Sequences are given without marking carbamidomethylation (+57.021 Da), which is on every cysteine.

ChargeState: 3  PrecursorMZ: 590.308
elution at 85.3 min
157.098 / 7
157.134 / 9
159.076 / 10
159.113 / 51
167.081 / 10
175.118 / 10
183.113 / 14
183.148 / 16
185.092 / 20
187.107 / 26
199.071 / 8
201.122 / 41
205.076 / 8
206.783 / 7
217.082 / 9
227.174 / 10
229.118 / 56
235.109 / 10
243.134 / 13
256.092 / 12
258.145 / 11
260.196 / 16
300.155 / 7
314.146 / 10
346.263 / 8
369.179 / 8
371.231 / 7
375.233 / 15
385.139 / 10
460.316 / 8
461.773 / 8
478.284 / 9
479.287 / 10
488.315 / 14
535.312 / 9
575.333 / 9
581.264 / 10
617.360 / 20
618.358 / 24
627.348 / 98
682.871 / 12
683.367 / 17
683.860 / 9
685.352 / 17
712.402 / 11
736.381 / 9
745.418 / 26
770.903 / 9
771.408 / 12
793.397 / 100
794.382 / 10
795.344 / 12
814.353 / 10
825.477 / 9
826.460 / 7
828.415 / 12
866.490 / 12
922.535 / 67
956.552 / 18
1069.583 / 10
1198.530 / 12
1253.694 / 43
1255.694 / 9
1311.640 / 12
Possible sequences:
* IDASEPSFPLHDSILK: high
Mods: none
Monoisotopic mass: 1767.9043 Da
Observed mass: 1767.902 Da
Annotated peaks:
- y11(2+), 627.348
- y8, 922.535
- b2, 229.118
- y11, 1253.694
- a2, 201.122
- PS internal, 185.092
- y12-NH3(2+), 683.367
- y2, 260.196
- y14(2+) 13C, 771.408
- y15(2+), 828.415
- y12-H2O(2+), 682.871
- y6, 712.402
- SF internal, 235.109
- AS internal, 159.076
- IL internal, 227.174
- PS-H2O internal, 167.081
- y9, 1069.583
- SE internal, 217.082
- y9(2+), 535.312
- y14(2+), 770.903
- y5, 575.333
- y7, 825.477
- y4, 460.316
- y8(2+), 461.773
- SE-H2O internal, 199.071
- b4-H2O, 369.179
- b3, 300.155
- PS-CO internal, 157.098

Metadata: organism=Cricetulus griseus. The sample: strain: CHO-K1 (monoclonal antibody producing); material: cells; medium: SFM-II; treatment: temperature shift to 31 °C. Cleavage enzyme: trypsin. Instrument = Orbitrap Eclipse; fragmentation = HCD.